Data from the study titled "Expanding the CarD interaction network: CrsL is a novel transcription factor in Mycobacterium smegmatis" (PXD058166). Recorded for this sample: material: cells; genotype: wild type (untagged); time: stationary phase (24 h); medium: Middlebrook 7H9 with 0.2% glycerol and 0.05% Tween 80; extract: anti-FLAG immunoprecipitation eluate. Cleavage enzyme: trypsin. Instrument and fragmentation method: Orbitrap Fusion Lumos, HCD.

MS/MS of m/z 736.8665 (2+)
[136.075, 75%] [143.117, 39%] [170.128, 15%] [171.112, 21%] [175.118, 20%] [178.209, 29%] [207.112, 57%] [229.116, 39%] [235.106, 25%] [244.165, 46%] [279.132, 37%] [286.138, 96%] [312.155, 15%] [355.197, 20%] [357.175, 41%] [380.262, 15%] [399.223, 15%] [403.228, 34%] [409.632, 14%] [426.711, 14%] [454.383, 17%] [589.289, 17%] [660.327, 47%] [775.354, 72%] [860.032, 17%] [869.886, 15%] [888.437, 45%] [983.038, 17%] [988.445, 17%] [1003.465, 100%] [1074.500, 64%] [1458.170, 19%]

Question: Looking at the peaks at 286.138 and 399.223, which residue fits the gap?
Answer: Spacing 113.085 -> leucine or isoleucine (L/I), residue mass 113.084.

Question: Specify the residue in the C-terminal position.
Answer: That is arginine (R).

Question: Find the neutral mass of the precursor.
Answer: It is 1471.718 Da, since (m/z − 1.00728) × 2 gives that value.

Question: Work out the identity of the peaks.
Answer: [(175.12, "y1"), (403.23, "y3"), (589.29, "y5"), (660.33, "y6"), (775.35, "y7"), (888.44, "y8"), (1003.47, "y9"), (1074.50, "y10"), (171.11, "b2"), (286.14, "b3"), (399.22, "b4"), (143.12, "a2"), (229.12, "ID internal"), (357.18, "AADV internal")]

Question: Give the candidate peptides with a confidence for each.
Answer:
1. GIDLADIDAADVER - 0.99

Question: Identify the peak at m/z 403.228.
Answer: At m/z 403.228 the ion is y3, which denotes the last 3 residues (VER), charge 1+.

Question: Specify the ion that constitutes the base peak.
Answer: The ion y9 gives the peak at m/z 1003.465; it corresponds to the last 9 residues (DIDAADVER), charge 1+.

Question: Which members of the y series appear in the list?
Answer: y1, y3, y5, y6, y7, y8, y9 and y10.